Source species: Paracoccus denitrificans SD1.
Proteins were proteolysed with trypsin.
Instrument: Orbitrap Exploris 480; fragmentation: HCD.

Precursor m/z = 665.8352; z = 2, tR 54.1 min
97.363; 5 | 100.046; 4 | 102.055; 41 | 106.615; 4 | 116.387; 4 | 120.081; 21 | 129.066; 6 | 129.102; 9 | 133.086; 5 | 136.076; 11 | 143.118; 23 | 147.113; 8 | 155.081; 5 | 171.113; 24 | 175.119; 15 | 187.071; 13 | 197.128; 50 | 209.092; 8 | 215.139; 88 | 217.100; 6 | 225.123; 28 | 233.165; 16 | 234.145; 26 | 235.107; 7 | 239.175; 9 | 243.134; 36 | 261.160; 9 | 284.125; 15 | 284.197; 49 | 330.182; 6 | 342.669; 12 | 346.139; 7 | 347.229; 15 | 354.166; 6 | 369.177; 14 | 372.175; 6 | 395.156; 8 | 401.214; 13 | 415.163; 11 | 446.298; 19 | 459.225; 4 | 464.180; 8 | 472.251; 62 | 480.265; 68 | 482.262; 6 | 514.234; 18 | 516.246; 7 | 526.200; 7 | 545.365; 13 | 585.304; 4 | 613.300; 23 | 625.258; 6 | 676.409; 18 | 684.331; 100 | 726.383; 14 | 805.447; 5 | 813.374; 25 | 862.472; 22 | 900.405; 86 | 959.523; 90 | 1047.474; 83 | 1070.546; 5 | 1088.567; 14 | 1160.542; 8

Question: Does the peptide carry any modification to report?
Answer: No reportable modification.

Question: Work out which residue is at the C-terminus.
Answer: The residue is arginine (R).

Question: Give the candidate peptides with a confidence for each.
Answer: GLIFSEPDAPER
Certainty: 99%

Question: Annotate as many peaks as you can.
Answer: 684.33 -> y6, 900.41 -> y8, 1047.47 -> y9, 472.25 -> y4, 284.20 -> b3, 102.06 -> imm(E), 813.37 -> y7, 171.11 -> b2, 143.12 -> a2, 120.08 -> imm(F), 284.13 -> internal PDA, 175.12 -> y1, 726.38 -> b7-H2O, 401.21 -> y3, 342.67 -> y6^2+
Further peaks fit a co-eluting peptide: EIEPGEMVVISK [z=2] - 147.11 -> y1, 234.15 -> y2, 243.13 -> b2, 347.23 -> y3, 372.18 -> b3, 446.30 -> y4, 545.37 -> y5, 676.41 -> y6, 805.45 -> y7, 862.47 -> y8, 959.52 -> y9, 1088.57 -> y10